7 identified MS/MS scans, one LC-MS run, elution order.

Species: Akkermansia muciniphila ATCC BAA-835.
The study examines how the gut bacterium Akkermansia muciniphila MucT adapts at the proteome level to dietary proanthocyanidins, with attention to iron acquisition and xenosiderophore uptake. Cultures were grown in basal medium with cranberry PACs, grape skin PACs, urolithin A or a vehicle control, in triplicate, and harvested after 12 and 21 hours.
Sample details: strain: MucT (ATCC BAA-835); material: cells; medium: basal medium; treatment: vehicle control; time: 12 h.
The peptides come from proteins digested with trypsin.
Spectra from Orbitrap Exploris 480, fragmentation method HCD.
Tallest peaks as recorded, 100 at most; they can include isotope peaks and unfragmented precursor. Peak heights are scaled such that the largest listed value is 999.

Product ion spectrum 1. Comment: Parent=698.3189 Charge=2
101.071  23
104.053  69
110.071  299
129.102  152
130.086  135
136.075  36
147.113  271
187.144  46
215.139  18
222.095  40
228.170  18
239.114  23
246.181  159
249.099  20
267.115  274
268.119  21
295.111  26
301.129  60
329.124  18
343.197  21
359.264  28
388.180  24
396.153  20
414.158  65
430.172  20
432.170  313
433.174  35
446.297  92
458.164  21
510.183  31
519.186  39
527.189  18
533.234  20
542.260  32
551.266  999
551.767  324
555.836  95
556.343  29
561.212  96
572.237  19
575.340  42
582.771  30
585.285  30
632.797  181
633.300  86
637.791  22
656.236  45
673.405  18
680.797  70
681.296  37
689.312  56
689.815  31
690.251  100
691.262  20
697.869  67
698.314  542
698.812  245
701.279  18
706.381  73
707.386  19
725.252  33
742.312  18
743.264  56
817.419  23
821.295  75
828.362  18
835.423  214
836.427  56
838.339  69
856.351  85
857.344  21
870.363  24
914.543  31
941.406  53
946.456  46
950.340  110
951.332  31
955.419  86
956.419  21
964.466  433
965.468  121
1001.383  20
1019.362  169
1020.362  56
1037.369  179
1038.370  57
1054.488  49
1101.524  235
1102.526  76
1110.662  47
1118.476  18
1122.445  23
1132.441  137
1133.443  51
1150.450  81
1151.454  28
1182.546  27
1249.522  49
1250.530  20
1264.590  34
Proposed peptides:
1. MYHEEMESLVK (confident)
Precursor error: +1.6 ppm
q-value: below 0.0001
Peak assignments:
ion	m/z
y1 +K	147.113
y2 +V	246.181
y3 +L	359.264
y4 +S	446.297
y5 +E	575.340
y6 +M	706.381
y7 +E	835.423
y8 +E	964.466
y9 +H	1101.524
y9++	551.266
y10 +Y	1264.590
y10++	632.797
b2 +MY	295.111
b3 +H	432.170
b4 +E	561.212
b5 +E	690.251
b6 +M	821.295
b7 +E	950.340
b8 +S	1037.369
b8++	519.186
b9 +L	1150.450
b10 +V	1249.522
y1-H2O	129.102
y1-NH3	130.086
y2-H2O	228.170
y7-H2O	817.419
y8-H2O	946.456
y9-H2O++	542.260
b3-H2O	414.158
b8-H2O	1019.362
b8-H2O++	510.183
b9-H2O	1132.441
a2	267.115
precursor-H2O++	689.312
precursor++	698.314
internal-YH	301.129
internal-HEE	396.153
internal-YHE	430.172
internal-HEEM	527.189
immonium M	104.053
immonium H	110.071
immonium Y	136.075
a2 isotope	268.119
b3 isotope	433.174
y9++ isotope	551.767
y10++ isotope	633.300
precursor-H2O++ isotope	689.815
precursor++ isotope	698.812
y6 isotope	707.386
y7 isotope	836.427
y8 isotope	965.468
b8-H2O isotope	1020.362
b8 isotope	1038.370
y9 isotope	1102.526
b9-H2O isotope	1133.443
b9 isotope	1151.454
b10 isotope	1250.530

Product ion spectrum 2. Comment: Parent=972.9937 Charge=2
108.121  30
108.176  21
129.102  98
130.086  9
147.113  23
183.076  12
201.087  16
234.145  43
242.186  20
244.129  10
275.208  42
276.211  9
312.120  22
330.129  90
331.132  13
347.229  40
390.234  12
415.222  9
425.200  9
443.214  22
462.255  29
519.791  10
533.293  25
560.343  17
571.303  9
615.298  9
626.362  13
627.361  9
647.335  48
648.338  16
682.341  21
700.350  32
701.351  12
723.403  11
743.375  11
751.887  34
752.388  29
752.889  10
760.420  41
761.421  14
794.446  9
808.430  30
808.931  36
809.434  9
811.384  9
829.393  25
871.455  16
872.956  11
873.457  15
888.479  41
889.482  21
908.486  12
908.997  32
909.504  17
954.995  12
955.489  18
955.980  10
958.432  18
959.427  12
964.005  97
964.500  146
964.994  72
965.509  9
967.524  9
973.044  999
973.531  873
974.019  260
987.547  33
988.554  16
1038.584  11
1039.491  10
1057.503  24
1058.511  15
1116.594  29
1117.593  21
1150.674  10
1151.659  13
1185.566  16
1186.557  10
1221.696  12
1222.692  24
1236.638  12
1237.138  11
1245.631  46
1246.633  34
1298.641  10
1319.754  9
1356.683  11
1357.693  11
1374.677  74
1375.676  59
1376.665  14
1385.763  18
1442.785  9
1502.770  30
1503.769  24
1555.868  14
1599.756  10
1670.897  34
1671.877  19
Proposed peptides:
1. EAELKEEEVQLNADLSK (confident)
Precursor error: +2.1 ppm
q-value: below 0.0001
Peak assignments:
ion	m/z
y1 +K	147.113
y2 +S	234.145
y3 +L	347.229
y4 +D	462.255
y5 +A	533.293
y6 +N	647.335
y7 +L	760.420
y8 +Q	888.479
y9 +V	987.547
y10 +E	1116.594
y11 +E	1245.631
y12 +E	1374.677
y13 +K	1502.770
y13++	751.887
y14++ +L	808.430
y15++ +E	872.956
b2 +EA	201.087
b3 +E	330.129
b4 +L	443.214
b5 +K	571.303
b6 +E	700.350
b7 +E	829.393
b8 +E	958.432
b9 +V	1057.503
b10 +Q	1185.566
b11 +L	1298.641
y1-H2O	129.102
y1-NH3	130.086
y8-NH3	871.455
y13-NH3++	743.375
b2-H2O	183.076
b3-H2O	312.120
b4-H2O	425.200
b6-H2O	682.341
b7-H2O	811.384
b9-H2O	1039.491
a4	415.222
internal-LK	242.186
b3 isotope	331.132
y6 isotope	648.338
b6 isotope	701.351
y13++ isotope	752.388
y13++ 2nd isotope	752.889
y7 isotope	761.421
y14++ isotope	808.931
y14++ 2nd isotope	809.434
y15++ isotope	873.457
y8 isotope	889.482
b8 isotope	959.427
y9 isotope	988.554
b9 isotope	1058.511
y10 isotope	1117.593
y11 isotope	1246.633
y12 isotope	1375.676
y13 isotope	1503.769

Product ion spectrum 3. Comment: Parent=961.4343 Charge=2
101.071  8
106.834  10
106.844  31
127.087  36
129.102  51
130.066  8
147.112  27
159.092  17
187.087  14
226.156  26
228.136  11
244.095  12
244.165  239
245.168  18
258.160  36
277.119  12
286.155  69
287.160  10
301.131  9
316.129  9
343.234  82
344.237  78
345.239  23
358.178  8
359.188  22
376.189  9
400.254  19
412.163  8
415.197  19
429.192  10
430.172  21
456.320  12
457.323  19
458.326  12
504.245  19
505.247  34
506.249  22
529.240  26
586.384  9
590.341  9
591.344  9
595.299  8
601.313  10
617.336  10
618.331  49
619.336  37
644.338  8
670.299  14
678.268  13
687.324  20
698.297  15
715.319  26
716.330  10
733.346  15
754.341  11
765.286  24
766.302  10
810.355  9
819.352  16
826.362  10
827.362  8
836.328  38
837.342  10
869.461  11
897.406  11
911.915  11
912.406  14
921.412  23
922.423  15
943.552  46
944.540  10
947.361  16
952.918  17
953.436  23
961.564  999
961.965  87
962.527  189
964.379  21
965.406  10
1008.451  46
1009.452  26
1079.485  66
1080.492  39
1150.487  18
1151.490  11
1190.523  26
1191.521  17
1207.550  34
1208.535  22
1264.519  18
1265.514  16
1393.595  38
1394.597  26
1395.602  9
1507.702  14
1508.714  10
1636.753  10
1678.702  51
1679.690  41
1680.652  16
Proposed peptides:
1. VWENWQASGMDMKDPK (confident)
Precursor error: +2.2 ppm
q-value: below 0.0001
Peak assignments:
ion	m/z
y1 +K	147.112
y2 +P	244.165
y3 +D	359.188
y5 +MK	618.331
y6 +D	733.346
y8 +GM	921.412
y9 +S	1008.451
y10 +A	1079.485
y11 +Q	1207.550
y13++ +NW	754.341
b2 +VW	286.155
b3 +E	415.197
b4 +N	529.240
b5 +W	715.319
b14	1678.702
y1-H2O	129.102
y2-H2O	226.156
y11-NH3	1190.523
y14-NH3++	810.355
b5-NH3	698.297
b6-NH3	826.362
a2	258.160
a5	687.324
precursor-NH3++	952.918
internal-EN	244.095
internal-NW	301.131
internal-WE	316.129
internal-WEN-H2O	412.163
internal-WEN	430.172
immonium Q	101.071
immonium W	159.092
y2 isotope	245.168
b2 isotope	287.160
y5 isotope	619.336
b6-NH3 isotope	827.362
y8 isotope	922.423
y9 isotope	1009.452
y10 isotope	1080.492
y11-NH3 isotope	1191.521

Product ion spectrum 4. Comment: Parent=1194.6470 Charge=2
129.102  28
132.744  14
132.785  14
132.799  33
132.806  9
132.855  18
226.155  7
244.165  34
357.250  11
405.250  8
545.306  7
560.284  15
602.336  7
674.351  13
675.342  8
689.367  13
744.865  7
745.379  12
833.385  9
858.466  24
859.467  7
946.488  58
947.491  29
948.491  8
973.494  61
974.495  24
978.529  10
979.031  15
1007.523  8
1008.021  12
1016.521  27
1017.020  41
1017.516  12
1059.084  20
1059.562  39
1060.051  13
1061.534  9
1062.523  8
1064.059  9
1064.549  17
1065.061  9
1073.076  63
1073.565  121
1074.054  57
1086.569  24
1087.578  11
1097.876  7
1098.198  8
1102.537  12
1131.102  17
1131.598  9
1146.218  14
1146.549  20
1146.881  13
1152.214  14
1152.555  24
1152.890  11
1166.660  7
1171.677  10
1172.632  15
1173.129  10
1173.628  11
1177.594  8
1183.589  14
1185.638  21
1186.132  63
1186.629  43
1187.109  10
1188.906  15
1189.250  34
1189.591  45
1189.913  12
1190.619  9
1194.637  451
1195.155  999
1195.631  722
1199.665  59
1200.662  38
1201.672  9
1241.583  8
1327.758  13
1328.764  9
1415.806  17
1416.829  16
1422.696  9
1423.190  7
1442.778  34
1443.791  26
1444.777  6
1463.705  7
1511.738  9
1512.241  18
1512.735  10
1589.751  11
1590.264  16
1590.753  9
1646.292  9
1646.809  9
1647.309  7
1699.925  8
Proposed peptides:
1. SVTRTEALDLIKDGTVSGGMIPK (confident)
Precursor error: +2.7 ppm
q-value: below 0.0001
Peak assignments:
ion	m/z
y2 +PK	244.165
y3 +I	357.250
y6 +GGM	602.336
y7 +S	689.367
y10 +GTV	946.488
y11 +D	1061.534
y14 +LIK	1415.806
b5	545.306
b6 +E	674.351
b7 +A	745.379
b8 +L	858.466
b9 +D	973.494
b10 +L	1086.569
b11 +I	1199.665
b12 +K	1327.758
b13 +D	1442.778
b16 +GTV	1699.925
b20++	1016.521
b21++ +I	1073.076
y1-H2O	129.102
y2-H2O	226.155
b20-H2O++	1007.523
b20-NH3++	1008.021
b21-H2O++	1064.059
b21-NH3++	1064.549
precursor-H2O++	1185.638
precursor-NH3++	1186.132
precursor++	1194.637
b8 isotope	859.467
y10 isotope	947.491
y10 2nd isotope	948.491
b9 isotope	974.495
b20++ isotope	1017.020
b20++ 2nd isotope	1017.516
b10 isotope	1087.578
precursor-NH3++ isotope	1186.629
b11 isotope	1200.662
b11 2nd isotope	1201.672
b12 isotope	1328.764
b13 isotope	1443.791

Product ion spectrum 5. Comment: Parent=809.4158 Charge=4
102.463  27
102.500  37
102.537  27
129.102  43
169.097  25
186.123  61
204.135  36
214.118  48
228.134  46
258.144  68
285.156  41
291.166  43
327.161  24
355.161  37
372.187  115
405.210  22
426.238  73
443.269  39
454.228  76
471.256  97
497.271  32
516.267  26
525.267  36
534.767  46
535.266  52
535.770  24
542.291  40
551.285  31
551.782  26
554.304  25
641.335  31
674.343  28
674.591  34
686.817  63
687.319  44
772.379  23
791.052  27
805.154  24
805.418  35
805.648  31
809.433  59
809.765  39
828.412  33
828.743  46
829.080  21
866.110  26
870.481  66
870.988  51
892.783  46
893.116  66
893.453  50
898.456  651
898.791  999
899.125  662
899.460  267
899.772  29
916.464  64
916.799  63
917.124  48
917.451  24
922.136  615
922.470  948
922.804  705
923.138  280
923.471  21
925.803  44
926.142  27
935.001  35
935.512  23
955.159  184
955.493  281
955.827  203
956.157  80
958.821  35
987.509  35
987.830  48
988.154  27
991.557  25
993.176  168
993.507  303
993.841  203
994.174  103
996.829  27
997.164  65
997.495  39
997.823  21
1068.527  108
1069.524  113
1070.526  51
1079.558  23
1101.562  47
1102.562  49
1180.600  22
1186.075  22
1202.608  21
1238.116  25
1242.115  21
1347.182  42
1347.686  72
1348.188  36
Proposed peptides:
1. SGLNVAPIITHRLPYTEFREGFEAMNSGK (confident)
Precursor error: +1.5 ppm
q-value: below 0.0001
Peak assignments:
ion	m/z
y2 +GK	204.135
y3 +S	291.166
y4 +N	405.210
y12++	686.817
y21++	1242.115
y21+++	828.412
y22+++ +I	866.110
y23++ +P	1347.182
y23+++	898.456
y24+++ +A	922.136
y25+++ +V	955.159
y26+++ +N	993.176
b3 +SGL	258.144
b4 +N	372.187
b5 +V	471.256
b6 +A	542.291
y1-H2O	129.102
y2-H2O	186.123
b4-NH3	355.161
b5-NH3	454.228
b6-NH3	525.267
precursor-NH3++++	805.154
internal-AP	169.097
internal-NV	214.118
internal-LN	228.134
internal-GLN	285.156
y12++ isotope	687.319
y21+++ isotope	828.743
y21+++ 2nd isotope	829.080
y23+++ isotope	898.791
y23+++ 2nd isotope	899.125
y23+++ 3rd isotope	899.460
y24+++ isotope	922.470
y24+++ 2nd isotope	922.804
y24+++ 3rd isotope	923.138
y25+++ isotope	955.493
y25+++ 2nd isotope	955.827
y25+++ 3rd isotope	956.157
y26+++ isotope	993.507
y26+++ 2nd isotope	993.841
y26+++ 3rd isotope	994.174
y23++ isotope	1347.686
y23++ 2nd isotope	1348.188
Apparently also in the isolation window: TDVLKVMNEAIAAPAQMSPNAPR [z=3] - y5 554.304, y6 641.335, y7 772.379, y10 1068.527, b10 1101.562

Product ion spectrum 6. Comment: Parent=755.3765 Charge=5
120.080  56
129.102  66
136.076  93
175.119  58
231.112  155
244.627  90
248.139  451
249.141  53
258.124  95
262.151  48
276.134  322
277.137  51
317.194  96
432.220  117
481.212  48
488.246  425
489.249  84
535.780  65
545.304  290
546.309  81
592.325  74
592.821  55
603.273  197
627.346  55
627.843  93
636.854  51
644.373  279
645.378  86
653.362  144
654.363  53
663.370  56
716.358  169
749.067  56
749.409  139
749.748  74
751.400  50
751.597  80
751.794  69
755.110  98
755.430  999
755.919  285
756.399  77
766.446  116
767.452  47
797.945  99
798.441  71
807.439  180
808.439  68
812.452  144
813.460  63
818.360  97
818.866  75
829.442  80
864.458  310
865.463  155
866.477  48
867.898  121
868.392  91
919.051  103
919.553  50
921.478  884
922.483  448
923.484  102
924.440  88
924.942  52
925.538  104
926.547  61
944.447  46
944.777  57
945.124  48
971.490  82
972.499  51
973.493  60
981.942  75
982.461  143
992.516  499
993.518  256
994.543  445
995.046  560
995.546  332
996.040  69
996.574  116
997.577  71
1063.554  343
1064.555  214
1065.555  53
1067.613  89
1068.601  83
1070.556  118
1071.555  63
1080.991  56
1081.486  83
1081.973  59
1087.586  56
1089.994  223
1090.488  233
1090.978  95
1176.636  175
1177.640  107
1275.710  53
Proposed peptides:
1. NSAAHPDTAAGLDHNYVLDSEPGDKIAAILLDPESR (fairly confident)
Precursor error: +3.2 ppm
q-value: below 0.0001
Peak assignments:
ion	m/z
y1 +R	175.119
y2 +S	262.151
y4 +PE	488.246
y4++	244.627
y5 +D	603.273
y6 +L	716.358
y7 +L	829.442
y14++	749.409
y15++ +P	797.945
b5	481.212
b16++	818.360
b17++ +V	867.898
b18++ +L	924.440
b19++ +D	981.942
b21++ +SE	1089.994
b28+++	944.447
b21-H2O++	1080.991
b21-NH3++	1081.486
immonium Y	136.076
y4 isotope	489.249
y15++ isotope	798.441
b16++ isotope	818.866
b17++ isotope	868.392
b18++ isotope	924.942
b28+++ isotope	944.777
b21++ isotope	1090.488

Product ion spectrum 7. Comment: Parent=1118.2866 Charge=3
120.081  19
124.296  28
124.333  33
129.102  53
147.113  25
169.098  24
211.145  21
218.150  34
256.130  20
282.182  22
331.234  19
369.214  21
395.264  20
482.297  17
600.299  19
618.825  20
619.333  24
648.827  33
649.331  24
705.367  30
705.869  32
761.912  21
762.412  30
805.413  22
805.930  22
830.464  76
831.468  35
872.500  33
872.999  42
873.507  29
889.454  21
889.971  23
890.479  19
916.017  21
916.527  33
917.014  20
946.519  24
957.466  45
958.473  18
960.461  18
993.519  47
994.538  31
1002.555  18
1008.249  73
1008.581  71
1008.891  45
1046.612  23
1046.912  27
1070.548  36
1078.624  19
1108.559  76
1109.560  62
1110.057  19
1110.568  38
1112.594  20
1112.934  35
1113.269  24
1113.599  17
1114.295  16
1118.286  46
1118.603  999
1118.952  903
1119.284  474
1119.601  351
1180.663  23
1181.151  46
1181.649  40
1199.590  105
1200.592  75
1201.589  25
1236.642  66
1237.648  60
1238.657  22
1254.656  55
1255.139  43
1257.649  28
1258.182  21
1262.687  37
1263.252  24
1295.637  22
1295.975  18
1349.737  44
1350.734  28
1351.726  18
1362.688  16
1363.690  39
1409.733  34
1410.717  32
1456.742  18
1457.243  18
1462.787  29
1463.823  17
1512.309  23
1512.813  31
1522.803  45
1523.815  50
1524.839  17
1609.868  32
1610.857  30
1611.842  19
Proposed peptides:
1. TDDIRIQDIEPLISPAILIKDYPATTEIAK (confident)
Precursor error: +6.0 ppm
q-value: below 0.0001
Peak assignments:
ion	m/z
y1 +K	147.113
y2 +A	218.150
y3 +I	331.234
y8	830.464
y9 +Y	993.519
y10 +D	1108.559
y11 +K	1236.642
y11++	618.825
y12 +I	1349.737
y16++	872.500
y17++ +S	916.017
b8	957.466
b9 +I	1070.548
b10 +E	1199.590
b10++	600.299
b11++ +P	648.827
b12 +L	1409.733
b12++	705.367
b13 +I	1522.803
b13++	761.912
b14 +S	1609.868
b18++	1002.555
b21++ +IKD	1180.663
y1-H2O	129.102
precursor-NH3+++	1112.594
precursor+++	1118.286
internal-SPA	256.130
internal-PAI	282.182
internal-ISPA	369.214
internal-PAIL	395.264
b11++ isotope	649.331
b12++ isotope	705.869
b13++ isotope	762.412
y8 isotope	831.468
y16++ isotope	872.999
y16++ 2nd isotope	873.507
y17++ isotope	916.527
b8 isotope	958.473
y10 isotope	1109.560
y10 2nd isotope	1110.568
precursor-NH3+++ isotope	1112.934
precursor-NH3+++ 2nd isotope	1113.269
precursor-NH3+++ 3rd isotope	1113.599
b10 isotope	1200.592
b10 2nd isotope	1201.589
y11 isotope	1237.648
y11 2nd isotope	1238.657
y12 isotope	1350.734
y12 2nd isotope	1351.726
b13 isotope	1523.815